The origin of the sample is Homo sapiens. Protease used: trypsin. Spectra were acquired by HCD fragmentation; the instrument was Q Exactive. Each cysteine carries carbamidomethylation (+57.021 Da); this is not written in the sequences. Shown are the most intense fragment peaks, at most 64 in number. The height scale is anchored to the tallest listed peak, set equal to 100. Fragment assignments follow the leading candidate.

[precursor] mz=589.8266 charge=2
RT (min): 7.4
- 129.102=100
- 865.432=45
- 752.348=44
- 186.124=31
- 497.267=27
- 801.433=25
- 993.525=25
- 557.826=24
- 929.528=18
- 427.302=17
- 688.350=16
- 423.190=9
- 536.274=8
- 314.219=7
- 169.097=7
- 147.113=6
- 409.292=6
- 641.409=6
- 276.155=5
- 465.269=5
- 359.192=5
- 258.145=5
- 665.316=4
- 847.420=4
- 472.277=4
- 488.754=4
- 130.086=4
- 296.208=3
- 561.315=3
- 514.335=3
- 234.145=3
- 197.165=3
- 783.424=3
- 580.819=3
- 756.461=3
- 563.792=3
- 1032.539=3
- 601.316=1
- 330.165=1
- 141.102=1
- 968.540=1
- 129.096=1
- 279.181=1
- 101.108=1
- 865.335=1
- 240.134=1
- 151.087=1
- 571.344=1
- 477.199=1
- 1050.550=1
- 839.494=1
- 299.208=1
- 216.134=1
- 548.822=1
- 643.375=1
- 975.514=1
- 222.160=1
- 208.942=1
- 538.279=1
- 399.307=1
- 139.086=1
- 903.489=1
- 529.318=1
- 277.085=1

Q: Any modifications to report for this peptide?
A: Yes, oxidation on M8.

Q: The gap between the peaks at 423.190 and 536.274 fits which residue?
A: Observed difference: 113.084. Matching residue: leucine or isoleucine (L/I). Residue mass: 113.084.

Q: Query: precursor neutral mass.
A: Taking the proton mass 1.00728 off the m/z and then multiplying by 2 gives 1177.639 Da.

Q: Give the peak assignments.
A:
* 147.11 = y1+
* 276.16 = y2+
* 423.19 = y3+
* 536.27 = y4+
* 665.32 = y5+
* 752.35 = y6+
* 865.43 = y7+
* 993.53 = y8+
* 497.27 = y8++
* 561.32 = y9++
* 186.12 = b2+
* 314.22 = b3+
* 427.30 = b4+
* 514.34 = b5+
* 643.38 = b6+
* 756.46 = b7+
* 903.49 = b8+
* 1032.54 = b9+
* 129.10 = y1-H2O+
* 130.09 = y1-NH3+
* 258.15 = y2-H2O+
* 359.19 = y3-CH4SO+
* 472.28 = y4-CH4SO+
* 601.32 = y5-CH4SO+
* 688.35 = y6-CH4SO+
* 801.43 = y7-CH4SO+
* 847.42 = y7-H2O+
* 929.53 = y8-CH4SO+
* 975.51 = y8-H2O+
* 465.27 = y8-CH4SO++
* 488.75 = y8-NH3++
* 529.32 = y9-CH4SO++
* 169.10 = b2-NH3+
* 296.21 = b3-H2O+
* 409.29 = b4-H2O+
* 839.49 = b8-CH4SO+
* 968.54 = b9-CH4SO+
* 399.31 = a4+
* 557.83 = precursor-CH4SO++
* 580.82 = precursor-H2O++
* 277.09 = internal M[Oxidation]E
* 330.17 = internal LSE
* 477.20 = internal SEIM[Oxidation]
* 101.11 = immonium K

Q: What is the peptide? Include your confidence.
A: GKKLSEIM[Oxidation]EK
Chance of being right: 99%
Alternative assignments: -

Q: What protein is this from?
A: Adenylate kinase isoenzyme 1 (AK1, P00568), residues 54 to 63.